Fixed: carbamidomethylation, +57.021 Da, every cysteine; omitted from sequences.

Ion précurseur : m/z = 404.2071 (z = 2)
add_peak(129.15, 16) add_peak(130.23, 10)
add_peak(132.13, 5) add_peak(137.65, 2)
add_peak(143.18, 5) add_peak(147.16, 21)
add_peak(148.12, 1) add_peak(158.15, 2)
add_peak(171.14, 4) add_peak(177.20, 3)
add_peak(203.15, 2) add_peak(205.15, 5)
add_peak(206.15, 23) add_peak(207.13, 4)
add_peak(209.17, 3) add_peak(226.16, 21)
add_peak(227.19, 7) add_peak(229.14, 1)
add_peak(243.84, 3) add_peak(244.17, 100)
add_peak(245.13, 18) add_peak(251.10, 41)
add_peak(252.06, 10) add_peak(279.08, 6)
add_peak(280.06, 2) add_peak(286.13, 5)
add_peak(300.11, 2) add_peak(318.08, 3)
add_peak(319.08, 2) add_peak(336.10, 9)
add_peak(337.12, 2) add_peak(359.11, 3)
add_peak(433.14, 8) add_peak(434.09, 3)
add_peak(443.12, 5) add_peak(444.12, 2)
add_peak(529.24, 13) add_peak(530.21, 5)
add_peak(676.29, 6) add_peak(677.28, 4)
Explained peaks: 147.16 -> y1 +K | 244.17 -> y2 +P | 359.11 -> y3 +D | 529.24 -> y5 +GI | 676.29 -> y6 +F | 279.08 -> b2 +MF | 336.10 -> b3 +G | 129.15 -> y1-H2O | 226.16 -> y2-H2O | 318.08 -> b3-H2O | 251.10 -> a2 | 530.21 -> y5 iso1
Candidate: MFGIDPK
Chance of being right: 0.99
Chemical formula: C37H58N8O10S
Theoretical neutral mass: 806.3997 Da
Matched intensity: 63%
Cleavages seen: 6 of 6
Order not shown by the fragments: none

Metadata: Species: Trichodesmium erythraeum IMS101. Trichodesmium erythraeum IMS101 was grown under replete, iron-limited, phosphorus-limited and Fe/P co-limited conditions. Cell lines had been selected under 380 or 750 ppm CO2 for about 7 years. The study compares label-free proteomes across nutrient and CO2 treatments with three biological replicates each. The digest was prepared with trypsin. Which instrument? Orbitrap Fusion. Fragment masses are of low resolution, good to about 0.5 m/z.